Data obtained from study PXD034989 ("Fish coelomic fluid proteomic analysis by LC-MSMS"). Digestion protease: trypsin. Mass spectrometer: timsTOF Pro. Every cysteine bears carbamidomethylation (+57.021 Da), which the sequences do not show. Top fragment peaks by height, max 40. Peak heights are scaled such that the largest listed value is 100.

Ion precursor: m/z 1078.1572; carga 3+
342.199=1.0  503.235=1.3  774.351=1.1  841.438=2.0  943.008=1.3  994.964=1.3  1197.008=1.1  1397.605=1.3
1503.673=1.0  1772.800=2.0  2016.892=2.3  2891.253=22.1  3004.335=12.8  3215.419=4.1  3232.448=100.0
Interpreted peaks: 503.235 [y4], 841.438 [y7], 774.351 [y13 2+], 1772.800 [y15], 1397.605 [y24 2+], 2891.253 [y25], 3004.335 [y26], 342.199 [b3], 2016.892 [b18], 3232.448 [precursor]
Peptide: VELPDSDCTLDSKPQTTETCNPQICPAR, very likely
Mods: only the fixed ones
Calculated mass: 3231.4482 Da
Cleavages seen: 8 of 27
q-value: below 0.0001
Precursor neutral mass: 3231.450 Da
Stretches of unproven order: V1-E2, D5-K13, P14-Q15, T16-E18, T19-N21, P22-I24, C25-R28